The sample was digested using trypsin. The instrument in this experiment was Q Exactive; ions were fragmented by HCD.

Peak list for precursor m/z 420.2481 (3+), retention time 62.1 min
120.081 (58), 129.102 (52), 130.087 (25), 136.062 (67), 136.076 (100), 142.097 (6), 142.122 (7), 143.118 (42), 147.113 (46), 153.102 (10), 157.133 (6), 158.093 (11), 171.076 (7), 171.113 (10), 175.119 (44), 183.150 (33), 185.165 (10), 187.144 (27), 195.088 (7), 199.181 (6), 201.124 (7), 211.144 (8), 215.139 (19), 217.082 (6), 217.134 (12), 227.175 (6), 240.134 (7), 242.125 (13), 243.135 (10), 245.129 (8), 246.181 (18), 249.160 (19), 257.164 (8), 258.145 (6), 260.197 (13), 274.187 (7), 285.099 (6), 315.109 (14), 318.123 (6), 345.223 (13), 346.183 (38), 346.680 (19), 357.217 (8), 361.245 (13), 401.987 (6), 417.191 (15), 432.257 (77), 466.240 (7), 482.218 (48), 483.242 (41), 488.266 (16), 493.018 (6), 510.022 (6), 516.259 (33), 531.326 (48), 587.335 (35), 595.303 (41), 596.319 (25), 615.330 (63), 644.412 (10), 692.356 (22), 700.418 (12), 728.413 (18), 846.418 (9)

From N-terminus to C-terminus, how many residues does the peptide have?
The peptide is 11 residues long.

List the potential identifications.
MREVVIVSAVR (prob. 99%)

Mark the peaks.
432.257: y4, 615.330: b5, 531.326: y5, 175.119: y1, 587.335: a5, 516.259: b4, 728.413: b6, 488.266: a4, 417.191: b3, 345.223: y3, 700.418: a6, 158.093: y1-17, 644.412: y6, 257.164: y2-17, 240.134: int(VSA-18), 274.187: y2, 258.145: int(VSA)

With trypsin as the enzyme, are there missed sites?
1 missed: after R2.